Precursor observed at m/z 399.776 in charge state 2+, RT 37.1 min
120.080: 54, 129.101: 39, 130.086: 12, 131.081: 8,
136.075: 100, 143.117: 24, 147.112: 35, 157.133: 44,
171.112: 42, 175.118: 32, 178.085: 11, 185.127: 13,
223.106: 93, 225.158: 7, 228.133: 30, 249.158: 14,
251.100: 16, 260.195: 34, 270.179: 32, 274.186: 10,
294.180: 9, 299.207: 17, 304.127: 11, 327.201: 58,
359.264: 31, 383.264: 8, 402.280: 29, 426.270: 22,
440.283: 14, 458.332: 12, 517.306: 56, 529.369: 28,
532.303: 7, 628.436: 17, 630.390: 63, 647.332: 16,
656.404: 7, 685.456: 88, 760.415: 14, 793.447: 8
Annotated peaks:
129.101,y1-18
130.086,y1-17
143.117,a2
147.112,y1
171.112,b2
228.133,internal GVA
260.195,y2
270.179,b3
327.201,internal GVAV
359.264,y3
383.264,internal AVVL
440.283,b5
458.332,y4
529.369,y5
628.436,y6
685.456,y7
Call: IGVAVVLK
Probability correct: 0.99
PTMs: none
Chemical formula: C38H71N9O9
Explained intensity: 43%
Bonds covered: 7 of 7
Observed mass: 797.537 Da

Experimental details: The proteins underwent trypsin digestion. The experiment used Q Exactive HF-X as its mass spectrometer.